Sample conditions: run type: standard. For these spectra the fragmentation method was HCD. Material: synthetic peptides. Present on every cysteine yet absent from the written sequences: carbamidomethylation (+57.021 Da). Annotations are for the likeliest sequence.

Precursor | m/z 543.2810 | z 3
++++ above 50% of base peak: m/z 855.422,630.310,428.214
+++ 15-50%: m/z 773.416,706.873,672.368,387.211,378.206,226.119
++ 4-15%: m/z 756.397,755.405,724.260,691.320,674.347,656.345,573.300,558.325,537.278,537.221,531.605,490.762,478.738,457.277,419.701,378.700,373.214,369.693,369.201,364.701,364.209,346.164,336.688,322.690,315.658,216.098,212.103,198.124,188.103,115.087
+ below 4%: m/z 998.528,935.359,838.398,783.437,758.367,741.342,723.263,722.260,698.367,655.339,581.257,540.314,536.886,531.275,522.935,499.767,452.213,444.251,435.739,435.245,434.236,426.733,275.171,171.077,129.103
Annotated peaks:
428.214 y7^2+
630.310 y5
855.422 y7
773.416 b7
226.119 internal-PQ
387.211 b7^2+
672.368 b6
378.206 b7-H2O^2+
706.873 y12^2+
315.658 y5^2+
216.098 b2
537.278 p-H2O^3+
755.405 b7-H2O
378.700 b7-NH3^2+
188.103 a2
573.300 b5
756.397 b7-NH3
478.738 y8^2+
490.762 b9-H2O^2+
419.701 y7-NH3^2+
457.277 internal-TKQV
656.345 y11^2+
336.688 b6^2+
198.124 internal-PQ-CO
275.171 y2
499.767 b9^2+
435.739 b8^2+
426.733 b8-H2O^2+
741.342 y6-NH3
758.367 y6
129.103 y1-H2O
838.398 y7-NH3
698.367 y12-NH3^2+
655.339 b6-NH3
998.528 b9
581.257 internal-PQPEE
452.213 internal-PQPE
Proposed peptide: NTTKQVTPQPEEQK
ID confidence: almost certain, 99%
Molecular formula: C68H114N20O26 | Monoisotopic mass: 1626.8213 Da | Matched intensity: 81% | Bonds covered: 8 of 13 | Order taken from the database: N1-T2, K4-Q5, P10-E12, Q13-K14